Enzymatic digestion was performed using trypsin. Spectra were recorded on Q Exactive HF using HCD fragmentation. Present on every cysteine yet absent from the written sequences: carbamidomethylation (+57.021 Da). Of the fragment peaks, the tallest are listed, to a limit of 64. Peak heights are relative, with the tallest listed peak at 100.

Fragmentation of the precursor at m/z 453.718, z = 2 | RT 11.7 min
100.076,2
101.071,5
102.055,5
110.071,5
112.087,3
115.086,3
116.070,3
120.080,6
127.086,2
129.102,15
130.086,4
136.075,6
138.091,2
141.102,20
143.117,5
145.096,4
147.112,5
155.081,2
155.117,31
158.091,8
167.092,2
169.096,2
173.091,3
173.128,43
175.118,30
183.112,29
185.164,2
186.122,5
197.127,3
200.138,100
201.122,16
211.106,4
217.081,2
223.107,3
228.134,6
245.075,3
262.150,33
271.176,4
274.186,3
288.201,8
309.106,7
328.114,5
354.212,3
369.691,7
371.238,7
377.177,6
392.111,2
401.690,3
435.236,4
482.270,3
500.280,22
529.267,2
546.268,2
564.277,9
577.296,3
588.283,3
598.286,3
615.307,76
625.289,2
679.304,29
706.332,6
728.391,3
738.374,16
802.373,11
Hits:
- NIDEM(+15.99)IR	toss-up, 50%
- NIDEM(+15.99)LR	toss-up, 50%
Observed mass: 905.421 Da
Peak labels (top candidate):
200.138  a2
615.307  y5-CH4SO
175.118  y1
679.304  y5
500.280  y4-CH4SO
564.277  y4
288.201  y2
158.091  y1-NH3
371.238  y3-CH4SO
228.134  b2
102.055  E immonium
435.236  y3
271.176  y2-NH3
211.106  b2-NH3
728.391  y6-CH4SO
112.087  R-NH3 immonium
546.268  y4-H2O
392.111  int(DEM(+15.99))